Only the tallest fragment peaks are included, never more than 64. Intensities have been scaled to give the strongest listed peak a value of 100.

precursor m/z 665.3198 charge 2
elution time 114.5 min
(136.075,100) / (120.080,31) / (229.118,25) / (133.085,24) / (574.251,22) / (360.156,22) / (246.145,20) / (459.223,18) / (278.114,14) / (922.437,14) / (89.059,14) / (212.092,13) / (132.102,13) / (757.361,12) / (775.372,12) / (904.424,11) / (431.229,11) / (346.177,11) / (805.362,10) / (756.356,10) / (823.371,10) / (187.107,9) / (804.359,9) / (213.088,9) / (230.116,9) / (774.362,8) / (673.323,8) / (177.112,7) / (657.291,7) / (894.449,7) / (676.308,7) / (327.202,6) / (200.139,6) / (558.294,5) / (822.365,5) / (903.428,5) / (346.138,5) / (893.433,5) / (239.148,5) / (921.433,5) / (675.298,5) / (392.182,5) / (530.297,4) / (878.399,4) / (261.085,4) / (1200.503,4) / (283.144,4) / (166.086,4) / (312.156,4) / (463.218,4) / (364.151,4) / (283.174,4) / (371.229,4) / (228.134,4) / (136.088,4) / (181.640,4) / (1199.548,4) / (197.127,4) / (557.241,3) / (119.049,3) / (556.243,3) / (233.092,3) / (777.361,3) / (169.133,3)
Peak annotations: {"132.102": "y1", "246.145": "y2", "197.127": "b2", "312.156": "b3", "459.223": "b4", "558.294": "b5", "673.323": "b6", "774.362": "b7", "921.433": "b8", "228.134": "y2-H2O", "229.118": "y2-NH3", "392.182": "y3-NH3", "756.356": "b7-H2O", "903.428": "b8-H2O", "169.133": "a2", "431.229": "a4", "530.297": "a5", "893.433": "a8", "213.088": "int. PD", "278.114": "int. YN", "346.138": "int. DTF-H2O", "360.156": "int. PDF", "364.151": "int. DTF", "463.218": "int. FVDT", "574.251": "int. PDFVD", "675.298": "int. PDFVDT", "120.080": "immonium F", "136.075": "immonium Y"}
Best match: VPDFVDTFYNL (99%)
Modifications: none; Elemental formula: C64H88N12O19; Calculated monoisotopic mass: 1328.6289 Da; Precursor error: -2.9 ppm; Intensity explained: 58%; Bond coverage: 9 of 10; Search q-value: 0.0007; Neutral mass: 1328.625 Da; Order taken from the database: V1-P2

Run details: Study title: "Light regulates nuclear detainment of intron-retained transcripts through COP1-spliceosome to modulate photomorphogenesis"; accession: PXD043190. Species of origin: Arabidopsis thaliana. Sample details: genotype: DCS2 overexpression (YFP tag); treatment: immunoprecipitation bait DCS2 (YFP tag). The protease used was trypsin. Spectra were recorded on Orbitrap Fusion using HCD fragmentation.